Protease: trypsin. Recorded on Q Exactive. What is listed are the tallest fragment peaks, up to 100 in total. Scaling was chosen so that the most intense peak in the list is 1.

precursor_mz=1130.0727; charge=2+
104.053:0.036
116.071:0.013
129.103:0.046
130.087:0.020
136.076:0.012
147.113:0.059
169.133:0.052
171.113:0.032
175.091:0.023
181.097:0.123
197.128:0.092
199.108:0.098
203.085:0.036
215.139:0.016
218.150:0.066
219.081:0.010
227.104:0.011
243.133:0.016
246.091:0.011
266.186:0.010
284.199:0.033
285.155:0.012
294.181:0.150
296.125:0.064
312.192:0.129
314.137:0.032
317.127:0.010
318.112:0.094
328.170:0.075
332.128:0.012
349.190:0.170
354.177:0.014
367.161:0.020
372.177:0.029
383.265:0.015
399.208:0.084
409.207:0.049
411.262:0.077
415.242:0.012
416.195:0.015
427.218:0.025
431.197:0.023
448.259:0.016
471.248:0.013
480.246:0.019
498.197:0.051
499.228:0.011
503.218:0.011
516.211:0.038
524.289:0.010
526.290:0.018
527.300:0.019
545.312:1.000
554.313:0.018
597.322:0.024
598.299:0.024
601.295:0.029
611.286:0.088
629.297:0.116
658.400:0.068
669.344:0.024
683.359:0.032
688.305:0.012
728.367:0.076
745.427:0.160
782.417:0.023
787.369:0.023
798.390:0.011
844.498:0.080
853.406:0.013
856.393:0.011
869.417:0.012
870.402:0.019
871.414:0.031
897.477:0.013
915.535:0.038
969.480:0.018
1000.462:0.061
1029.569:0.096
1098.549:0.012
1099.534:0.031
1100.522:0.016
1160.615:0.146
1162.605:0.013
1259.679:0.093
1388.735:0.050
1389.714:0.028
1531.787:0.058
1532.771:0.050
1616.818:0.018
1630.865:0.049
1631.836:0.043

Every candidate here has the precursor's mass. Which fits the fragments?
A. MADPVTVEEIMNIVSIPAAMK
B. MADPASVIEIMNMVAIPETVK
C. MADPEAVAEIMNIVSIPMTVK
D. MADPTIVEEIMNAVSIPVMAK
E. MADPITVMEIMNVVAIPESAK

MADPTIVEEIMNAVSIPVMAK, option D. Ion types: b and y; matched: 4 for A, 3 for B, 3 for C, 19 for D and 8 for E.

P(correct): 0.99
Peaks accounted for: 545.312: y5; 349.190: y3; 745.427: y7; 294.181: int(PTI-H2O); 1160.615: y11; 312.192: int(PTI); 181.097: int(PT-H2O); 629.297: b6; 199.108: int(PT); 1029.569: y10; 318.112: b3; 197.128: int(PV); 611.286: b6-H2O; 399.208: int(PVMA); 844.498: y8; 411.262: int(PTIV); 728.367: b7; 328.170: int(PVM); 658.400: y6; 218.150: y2; 296.125: int(DPT-H2O); 147.113: y1; 1531.787: y14; 169.133: int(PV-CO); 498.197: b5-H2O; 1630.865: y15; 129.103: y1-H2O; 915.535: y9; 516.211: b5; 104.053: imm. M; 203.085: b2; 314.137: int(DPT); 171.113: int(AV); 1099.534: b10; 372.177: int(EEI); 427.218: int(DPTI); 669.344: int(PTIVEE); 175.091: a2; 130.087: y1-NH3; 215.139: int(TI); 243.133: int(EI); 448.259: y4; 416.195: int(MNAV); 471.248: int(IVEE); 285.155: int(NAV); 246.091: int(MN); 503.218: int(EEIM); 317.127: int(MNA)